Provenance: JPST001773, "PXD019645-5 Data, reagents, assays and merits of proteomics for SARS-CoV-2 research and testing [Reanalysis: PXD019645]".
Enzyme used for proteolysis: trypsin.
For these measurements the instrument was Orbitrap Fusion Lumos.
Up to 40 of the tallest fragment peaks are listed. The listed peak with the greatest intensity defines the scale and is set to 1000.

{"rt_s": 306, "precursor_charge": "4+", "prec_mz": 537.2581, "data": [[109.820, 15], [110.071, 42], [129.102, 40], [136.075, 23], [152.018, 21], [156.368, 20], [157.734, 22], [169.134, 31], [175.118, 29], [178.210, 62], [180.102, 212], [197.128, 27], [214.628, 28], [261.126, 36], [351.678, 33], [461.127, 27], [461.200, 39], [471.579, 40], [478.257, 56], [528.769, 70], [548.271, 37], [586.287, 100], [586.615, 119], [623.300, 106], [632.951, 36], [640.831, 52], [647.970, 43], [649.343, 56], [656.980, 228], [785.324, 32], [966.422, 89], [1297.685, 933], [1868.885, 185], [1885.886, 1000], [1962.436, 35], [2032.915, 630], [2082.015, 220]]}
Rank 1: LM[+15.9949]ENTEDWRPRPGTGQSR
Conf.: very strong
Alternative assignments: nothing close
Molecular formula: C88H140N30O31S
Calculated monoisotopic mass: 2145.0021 Da
Share of listed intensity explained: 67%
Cleavages seen: 9 of 17
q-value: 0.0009
Observed mass: 2145.003 Da
Order taken from the database: N4-E6, W8-R9, P10-R11, P12-G13, T14-S17
Annotated peaks:
m/z 175.12: y1
m/z 548.27: y5
m/z 351.68: y7++
m/z 478.26: y9++
m/z 1297.69: y11
m/z 649.34: y11++
m/z 471.58: y12+++
m/z 586.29: y15+++
m/z 1885.89: y16
m/z 2032.92: y17
m/z 261.13: b2
m/z 640.83: y11-NH3++
m/z 1868.89: y16-NH3
m/z 197.13: b2-CH4SO